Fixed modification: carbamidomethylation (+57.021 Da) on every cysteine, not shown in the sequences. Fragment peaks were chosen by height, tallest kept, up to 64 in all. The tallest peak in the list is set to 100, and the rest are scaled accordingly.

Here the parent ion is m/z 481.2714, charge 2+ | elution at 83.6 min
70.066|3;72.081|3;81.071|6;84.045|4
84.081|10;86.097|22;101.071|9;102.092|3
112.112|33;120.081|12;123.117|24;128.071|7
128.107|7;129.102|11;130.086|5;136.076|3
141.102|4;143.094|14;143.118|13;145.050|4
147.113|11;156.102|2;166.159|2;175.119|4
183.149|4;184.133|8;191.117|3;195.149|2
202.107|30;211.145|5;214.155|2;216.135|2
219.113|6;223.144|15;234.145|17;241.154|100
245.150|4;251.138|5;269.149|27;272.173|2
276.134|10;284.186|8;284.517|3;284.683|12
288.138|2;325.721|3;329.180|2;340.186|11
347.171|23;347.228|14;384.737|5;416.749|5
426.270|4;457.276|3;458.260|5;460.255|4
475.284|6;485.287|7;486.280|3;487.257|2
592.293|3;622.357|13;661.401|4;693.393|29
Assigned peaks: 147.113 = y1 +K, 234.145 = y2 +S, 347.228 = y3 +I, 475.284 = y4 +Q, 622.357 = y5 +F, 693.393 = y6 +A, 269.149 = b2 +(+26.02)-EL, 340.186 = b3 +A, 487.257 = b4 +F, 129.102 = y1-H2O, 130.086 = y1-NH3, 216.135 = y2-H2O, 457.276 = y4-H2O, 458.260 = y4-NH3, 251.138 = b2-H2O, 128.071 = a1, 241.154 = a2, 191.117 = int(AF-CO), 219.113 = int(AF), 276.134 = int(FQ), 329.180 = int(QIS), 347.171 = int(AFQ), 460.255 = int(LAFQ), 84.045 = imm. E-H2O, 84.081 = imm. K-NH3, 86.097 = imm. L/I, 101.071 = imm. Q, 120.081 = imm. F
Sequence: (+26.02)-ELAFQISK, fairly high, 85%
Mods: an acetaldehyde adduct on the N-terminus
Monoisotopic mass: 960.5280 Da
Mass error: +0.2 ppm
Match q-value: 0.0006
Neutral mass: 960.528 Da
Order not fixed by the main ion series: E1-L2

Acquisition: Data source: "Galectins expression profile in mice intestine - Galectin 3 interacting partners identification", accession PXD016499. Species of origin: Mus musculus. Recorded for this sample: strain: C57BL/6; material: jejunum enterocytes. The sample was digested using trypsin. The method of fragmentation was HCD.